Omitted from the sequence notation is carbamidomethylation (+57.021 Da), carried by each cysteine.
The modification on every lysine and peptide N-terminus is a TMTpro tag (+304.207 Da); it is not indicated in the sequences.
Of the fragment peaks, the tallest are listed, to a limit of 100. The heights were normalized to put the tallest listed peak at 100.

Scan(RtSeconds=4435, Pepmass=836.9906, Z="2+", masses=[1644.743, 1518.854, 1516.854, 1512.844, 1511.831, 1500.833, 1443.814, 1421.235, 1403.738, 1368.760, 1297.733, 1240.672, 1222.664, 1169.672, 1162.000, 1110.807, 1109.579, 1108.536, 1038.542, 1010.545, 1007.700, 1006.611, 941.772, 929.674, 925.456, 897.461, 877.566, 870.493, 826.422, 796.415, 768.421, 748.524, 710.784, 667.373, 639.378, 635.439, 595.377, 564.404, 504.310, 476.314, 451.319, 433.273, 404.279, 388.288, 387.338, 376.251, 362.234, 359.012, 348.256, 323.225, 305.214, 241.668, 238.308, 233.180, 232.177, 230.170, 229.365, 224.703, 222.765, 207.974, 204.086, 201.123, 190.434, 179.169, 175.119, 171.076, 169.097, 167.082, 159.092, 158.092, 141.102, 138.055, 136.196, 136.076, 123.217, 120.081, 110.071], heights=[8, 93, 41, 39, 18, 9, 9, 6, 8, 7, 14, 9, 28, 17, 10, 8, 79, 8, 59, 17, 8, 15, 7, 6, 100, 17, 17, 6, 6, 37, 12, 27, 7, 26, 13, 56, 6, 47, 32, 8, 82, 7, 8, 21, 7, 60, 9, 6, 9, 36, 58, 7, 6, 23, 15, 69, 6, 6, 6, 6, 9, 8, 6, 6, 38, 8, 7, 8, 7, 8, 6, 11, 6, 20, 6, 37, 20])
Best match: AQYEEIALK, probability 99%
PTMs: only the fixed ones | Molecular formula: C64[13C]14H127N13[15N]4O22 | Theoretical neutral mass: 1671.9693 Da | Precursor error: -1.6 ppm | Bonds covered: 8 of 8 | Protein match: Keratin, type II cytoskeletal 72 (KRT72, Q14CN4) | Protein positions: 301-309 | Order taken from the database: none
Peak assignments: 136.08 is imm(Y); 305.21 is tag ion; 348.26 is a1; 376.25 is b1; 451.32 is y1; 476.31 is a2; 504.31 is b2; 564.40 is y2; 635.44 is y3; 639.38 is a3; 667.37 is b3; 748.52 is y4; 768.42 is a4; 796.42 is b4; 877.57 is y5; 897.46 is a5; 925.46 is b5; 1006.61 is y6; 1010.55 is a6; 1038.54 is b6; 1109.58 is b7; 1169.67 is y7; 1222.66 is b8; 1297.73 is y8

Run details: The sample derives from Homo sapiens. Digest: trypsin. Tandem mass spectra were obtained on Orbitrap Exploris 480 by means of HCD fragmentation.